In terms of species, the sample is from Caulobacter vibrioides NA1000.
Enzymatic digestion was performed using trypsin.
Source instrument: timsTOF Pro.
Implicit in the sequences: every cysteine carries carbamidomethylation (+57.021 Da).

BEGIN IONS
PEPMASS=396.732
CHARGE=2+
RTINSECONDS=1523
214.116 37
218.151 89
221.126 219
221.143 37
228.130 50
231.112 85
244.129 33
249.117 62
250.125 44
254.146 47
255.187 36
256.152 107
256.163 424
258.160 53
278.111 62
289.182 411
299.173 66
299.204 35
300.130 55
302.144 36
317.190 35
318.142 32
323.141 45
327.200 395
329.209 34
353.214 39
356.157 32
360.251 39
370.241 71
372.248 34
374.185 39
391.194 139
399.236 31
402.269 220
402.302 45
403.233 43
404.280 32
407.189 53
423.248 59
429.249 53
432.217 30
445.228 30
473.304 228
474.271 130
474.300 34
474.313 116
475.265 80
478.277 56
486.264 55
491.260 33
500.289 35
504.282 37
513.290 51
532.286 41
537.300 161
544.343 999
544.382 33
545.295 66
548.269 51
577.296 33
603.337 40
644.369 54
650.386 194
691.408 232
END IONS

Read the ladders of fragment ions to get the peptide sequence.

The precursor at m/z 396.732 with charge 2+ has a neutral mass of 791.449 Da.

Reading from the C-terminal end, the y series starts at water plus a proton (19.018):
y2 218.151: +199.133 = a gap that may be A + K (this step gives no order)
y3 289.182: +71.031 = A
y4 402.269: +113.087 = L/I
y5 473.304: +71.035 = A
y6 544.343: +71.039 = A
y7 691.408: +147.065 = F
MH+ exceeds the last y ion by 101.05, corresponding to T

Here is the b series, read from the N-terminus and starting from a proton (1.007):
b2 249.117: +248.110 = a gap that may be F + T (this step gives no order)
b4 391.194: +142.077 = tentatively A + A
b5 504.282: +113.088 = L/I
Step from the last b ion to MH+ less water: 270.16 = residues left unassigned

Putting the steps together: TFAALA[199.133 Da]. This is not a full sequence. L stands for leucine or isoleucine, which have the same mass.

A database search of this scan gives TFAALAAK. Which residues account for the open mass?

- AK: calculated 199.132, observed 199.133
Its calculated mass is 791.454 Da, and the precursor gives 791.449.

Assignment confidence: 0.99
Fragment annotation: 544.343 [y(6)], 256.163 [int. AAL], 289.182 [y(3)], 327.200 [int. AALA], 691.408 [y(7)], 473.304 [y(5)], 402.269 [y(4)], 221.126 [a(2)], 391.194 [b(4)], 218.151 [y(2)], 231.112 [b(2)-H2O], 249.117 [b(2)], 486.264 [b(5)-H2O], 403.233 [int. FAAL], 504.282 [b(5)], 302.144 [b(3)-H2O]